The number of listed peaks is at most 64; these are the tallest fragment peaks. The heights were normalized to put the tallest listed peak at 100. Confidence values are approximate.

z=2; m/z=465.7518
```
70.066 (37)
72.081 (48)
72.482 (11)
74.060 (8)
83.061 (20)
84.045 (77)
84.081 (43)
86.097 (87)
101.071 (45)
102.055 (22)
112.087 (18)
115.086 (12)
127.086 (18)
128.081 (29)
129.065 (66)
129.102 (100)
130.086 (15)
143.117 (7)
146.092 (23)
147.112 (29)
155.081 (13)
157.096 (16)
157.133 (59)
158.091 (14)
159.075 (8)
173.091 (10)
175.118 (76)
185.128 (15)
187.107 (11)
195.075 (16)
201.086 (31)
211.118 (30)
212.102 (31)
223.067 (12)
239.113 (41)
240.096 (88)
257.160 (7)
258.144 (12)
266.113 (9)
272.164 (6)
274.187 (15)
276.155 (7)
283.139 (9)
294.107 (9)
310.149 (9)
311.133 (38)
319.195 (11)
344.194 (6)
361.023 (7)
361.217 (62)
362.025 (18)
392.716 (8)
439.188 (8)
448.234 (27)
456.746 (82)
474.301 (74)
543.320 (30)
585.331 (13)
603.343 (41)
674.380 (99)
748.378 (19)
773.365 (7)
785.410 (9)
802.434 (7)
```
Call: QQAELSVR
Est. probability: 99%
PTMs: none
Formula: C38H67N13O14
Monoisotopic mass: 929.4930 Da
Mass error: -4.3 ppm
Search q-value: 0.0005
Precursor neutral mass: 929.489 Da
Ion assignments: y1 = 175.12, y2 = 274.19, y3 = 361.22, y4 = 474.30, y5 = 603.34, y6 = 674.38, y7 = 802.43, y1-NH3 = 158.09, y2-NH3 = 257.16, y3-NH3 = 344.19, y5-H2O = 585.33, y7-NH3 = 785.41, y7-H2O 2+ = 392.72, b2-H2O = 239.11, b2-NH3 = 240.10, b3-H2O = 310.15, b3-NH3 = 311.13, b4-H2O = 439.19, a1 = 101.07, precursor-H2O 2+ = 456.75, int(AE-CO) = 173.09, int(SV) = 187.11, int(AE) = 201.09, Imm-V = 72.08, Imm-E-H2O = 84.05, Imm-L/I = 86.10, Imm-E = 102.06, Imm-R-NH3 = 112.09

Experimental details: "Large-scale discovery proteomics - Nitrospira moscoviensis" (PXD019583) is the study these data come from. Sample: Nitrospira moscoviensis. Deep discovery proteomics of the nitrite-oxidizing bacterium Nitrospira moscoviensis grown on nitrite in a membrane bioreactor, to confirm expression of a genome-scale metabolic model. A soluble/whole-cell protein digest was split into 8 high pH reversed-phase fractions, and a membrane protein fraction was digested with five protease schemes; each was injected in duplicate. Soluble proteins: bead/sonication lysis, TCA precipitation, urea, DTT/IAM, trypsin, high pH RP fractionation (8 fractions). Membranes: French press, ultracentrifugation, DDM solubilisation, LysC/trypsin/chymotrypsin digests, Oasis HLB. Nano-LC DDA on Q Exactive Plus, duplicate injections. Cleaved with trypsin.